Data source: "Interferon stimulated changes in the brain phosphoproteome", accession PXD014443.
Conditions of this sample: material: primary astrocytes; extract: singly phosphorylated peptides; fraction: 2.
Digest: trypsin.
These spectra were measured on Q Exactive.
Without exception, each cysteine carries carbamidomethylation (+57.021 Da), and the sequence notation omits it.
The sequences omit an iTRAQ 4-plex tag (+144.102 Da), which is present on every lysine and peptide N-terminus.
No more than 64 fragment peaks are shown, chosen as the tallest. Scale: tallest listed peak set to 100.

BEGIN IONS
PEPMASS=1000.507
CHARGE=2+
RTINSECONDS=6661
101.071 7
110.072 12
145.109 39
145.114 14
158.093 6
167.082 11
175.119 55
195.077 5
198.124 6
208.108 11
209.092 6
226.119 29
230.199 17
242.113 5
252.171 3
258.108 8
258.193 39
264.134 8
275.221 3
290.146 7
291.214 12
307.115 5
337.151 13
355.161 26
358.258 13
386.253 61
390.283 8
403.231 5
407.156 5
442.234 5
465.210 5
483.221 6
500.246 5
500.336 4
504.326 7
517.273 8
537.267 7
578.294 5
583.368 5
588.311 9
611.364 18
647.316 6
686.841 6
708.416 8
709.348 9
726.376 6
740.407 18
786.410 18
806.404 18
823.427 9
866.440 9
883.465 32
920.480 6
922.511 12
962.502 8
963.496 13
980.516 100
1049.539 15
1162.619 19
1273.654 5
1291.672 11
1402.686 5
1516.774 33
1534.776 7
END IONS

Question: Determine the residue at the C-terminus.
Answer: Arginine [R].

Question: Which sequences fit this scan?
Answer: LQPQEIS(ph)PPPTANLDR
Confidence: near certain

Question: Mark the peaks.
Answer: y9 at 980.516 | b2 at 386.253 | y1 at 175.119 | whole tag at 145.109 | b1 at 258.193 | y14-H3PO4 at 1516.774 | y8 at 883.465 | int. QP at 226.119 | int. PQE at 355.161 | y11-H3PO4 at 1162.619 | b5 at 740.407 | y7 at 786.410 | b4 at 611.364 | a1 at 230.199 | y10-H3PO4 at 1049.539 | y9-NH3 at 963.496 | a2 at 358.258 | int. PQE-H2O at 337.151 | b7-H3PO4 at 922.511 | y12-H3PO4 at 1291.672 | y5 at 588.311 | y8-NH3 at 866.440 | int. QE at 258.108 | y4 at 517.273 | y9-H2O at 962.502 | imm. Q at 101.071 | y2 at 290.146 | int. QP-CO at 198.124 | int. QPQE at 483.221 | y1-NH3 at 158.093 | y8^2+ at 442.234 | a4 at 583.368 | int. PPPTAN at 578.294 | y4-NH3 at 500.246 | y3 at 403.231

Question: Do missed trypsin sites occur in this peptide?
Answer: No, none.

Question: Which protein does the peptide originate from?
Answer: Focal adhesion kinase 1 (Ptk2, P34152), residues 904 to 919.

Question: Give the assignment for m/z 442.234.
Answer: Peak m/z 442.234 -> y8^2+: the last 8 residues (PPTANLDR), charge 2+.